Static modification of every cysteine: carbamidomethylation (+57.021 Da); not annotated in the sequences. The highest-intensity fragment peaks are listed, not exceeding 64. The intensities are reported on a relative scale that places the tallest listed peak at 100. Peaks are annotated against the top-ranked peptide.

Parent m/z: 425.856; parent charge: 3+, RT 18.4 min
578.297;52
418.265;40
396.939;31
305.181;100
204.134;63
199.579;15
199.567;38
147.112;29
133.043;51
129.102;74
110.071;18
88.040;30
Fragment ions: 147.112: y1, 204.134: y2, 305.181: y3, 418.265: y4, 578.297: y5, 129.102: y1-H2O, 110.071: imm(H), 133.043: imm(C(cam))
Peptide: NNHCTACLTGK
Assignment confidence: very strong, 99%
Mods: only the fixed ones
Molecular formula: C49H82N18O18S2
Calculated mass: 1274.5496 Da
Matched intensity: 79%
Bond coverage: 5 of 10
Taxon: Bos taurus
Measured neutral mass: 1274.546 Da

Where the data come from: The sample analysed here came from Bos taurus. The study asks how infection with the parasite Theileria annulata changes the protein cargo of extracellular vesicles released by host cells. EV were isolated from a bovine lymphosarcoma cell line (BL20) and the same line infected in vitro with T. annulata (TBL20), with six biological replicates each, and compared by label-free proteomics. Sample details: strain: TBL20 (BL20 infected with Theileria annulata Hissar); material: extracellular vesicles from culture supernatant; treatment: Theileria annulata infection; time: 12 hours conditioning; medium: RPMI with 20% EV-depleted fetal calf serum; extract: ultracentrifugation EV pellet, tryptic digest. Digestion protease: trypsin. The mass spectrometer was Q Exactive.